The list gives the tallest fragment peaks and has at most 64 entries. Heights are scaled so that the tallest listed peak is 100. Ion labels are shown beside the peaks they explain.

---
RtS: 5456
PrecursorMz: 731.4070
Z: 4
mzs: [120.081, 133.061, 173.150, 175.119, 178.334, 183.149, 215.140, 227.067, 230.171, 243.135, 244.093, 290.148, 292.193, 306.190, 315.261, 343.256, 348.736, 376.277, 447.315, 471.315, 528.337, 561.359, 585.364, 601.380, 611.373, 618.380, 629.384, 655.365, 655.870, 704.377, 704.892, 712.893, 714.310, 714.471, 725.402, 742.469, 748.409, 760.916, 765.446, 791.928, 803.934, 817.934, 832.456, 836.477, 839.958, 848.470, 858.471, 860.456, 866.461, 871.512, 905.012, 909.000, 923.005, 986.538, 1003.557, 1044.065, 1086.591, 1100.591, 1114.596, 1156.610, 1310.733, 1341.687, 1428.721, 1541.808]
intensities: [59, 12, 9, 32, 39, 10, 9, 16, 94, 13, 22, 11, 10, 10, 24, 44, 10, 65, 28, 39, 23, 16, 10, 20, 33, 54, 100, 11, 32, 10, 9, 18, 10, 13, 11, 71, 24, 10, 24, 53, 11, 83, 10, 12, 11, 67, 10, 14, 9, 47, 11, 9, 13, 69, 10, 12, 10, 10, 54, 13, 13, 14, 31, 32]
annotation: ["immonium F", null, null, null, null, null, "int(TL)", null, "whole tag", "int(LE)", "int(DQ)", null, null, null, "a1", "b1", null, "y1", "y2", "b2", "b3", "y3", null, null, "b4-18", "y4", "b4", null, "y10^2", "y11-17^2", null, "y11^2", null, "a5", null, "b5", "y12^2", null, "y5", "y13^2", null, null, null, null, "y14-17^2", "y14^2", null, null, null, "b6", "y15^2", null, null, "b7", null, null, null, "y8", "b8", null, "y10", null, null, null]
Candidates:
#1 [+229.1629]-IQGTLEDQIISANPLLEAFGNAK[+229.1629], carrying a sodium ion in place of a proton (+21.982 Da) at an undetermined site | strong
Protein match: Myosin-2 (MYH2, Q9UKX2) | Protein's organism: Homo sapiens | Neutral mass: 2921.599 Da

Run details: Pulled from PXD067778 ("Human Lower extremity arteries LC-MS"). The sample is from Homo sapiens. The sample: material: lower extremity artery. Proteins were proteolysed with trypsin. Run on TripleTOF 5600, fragmented with HCD.